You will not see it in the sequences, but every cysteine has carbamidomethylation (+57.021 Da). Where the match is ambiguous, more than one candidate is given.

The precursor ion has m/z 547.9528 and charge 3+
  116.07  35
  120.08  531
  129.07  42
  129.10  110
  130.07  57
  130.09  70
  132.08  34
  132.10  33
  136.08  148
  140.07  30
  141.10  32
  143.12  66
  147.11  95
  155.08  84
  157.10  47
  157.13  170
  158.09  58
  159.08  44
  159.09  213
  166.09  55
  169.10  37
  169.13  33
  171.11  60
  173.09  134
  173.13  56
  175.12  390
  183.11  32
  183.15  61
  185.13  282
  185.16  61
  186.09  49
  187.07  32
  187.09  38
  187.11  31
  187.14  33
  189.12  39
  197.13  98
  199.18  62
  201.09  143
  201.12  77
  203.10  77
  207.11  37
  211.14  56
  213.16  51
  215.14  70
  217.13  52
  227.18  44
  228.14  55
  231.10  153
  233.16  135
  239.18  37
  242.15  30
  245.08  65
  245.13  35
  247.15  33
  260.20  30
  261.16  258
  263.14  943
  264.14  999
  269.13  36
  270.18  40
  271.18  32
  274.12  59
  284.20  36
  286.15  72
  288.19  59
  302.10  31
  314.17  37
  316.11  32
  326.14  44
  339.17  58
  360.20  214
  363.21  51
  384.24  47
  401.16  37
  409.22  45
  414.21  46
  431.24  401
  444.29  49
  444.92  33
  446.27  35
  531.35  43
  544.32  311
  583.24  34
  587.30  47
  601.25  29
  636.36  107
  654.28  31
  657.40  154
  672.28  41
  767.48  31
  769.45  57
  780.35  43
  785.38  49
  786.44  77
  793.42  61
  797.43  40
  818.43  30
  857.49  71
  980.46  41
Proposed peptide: AEDEGVALAEILAGQR
Chance of being right: 99%
Modifications: none | Monoisotopic mass: 1640.8370 Da | Precursor mass error: -0.2 ppm | Intensity explained: 26% | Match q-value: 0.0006 | Neutral mass: 1640.837 Da | Stretches of unproven order: A1-E2, E4-V6, G14-Q15
Peaks accounted for:
y1: 175.12
y3: 360.20
y4: 431.24
y5: 544.32
y6: 657.40
y7: 786.44
y8: 857.49
b2: 201.09
b3: 316.11
b6: 601.25
b7: 672.28
b8: 785.38
y1-NH3: 158.09
y2-NH3: 286.15
y4-NH3: 414.21
b6-H2O: 583.24
b7-H2O: 654.28
a2: 173.09
GVA internal: 228.14
LAG internal: 242.15
VAL internal: 284.20
DEG internal: 302.10
LAE internal: 314.17
DEGV internal: 401.16

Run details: The proteins had been digested by trypsin. Data were collected with HCD fragmentation on Q Exactive.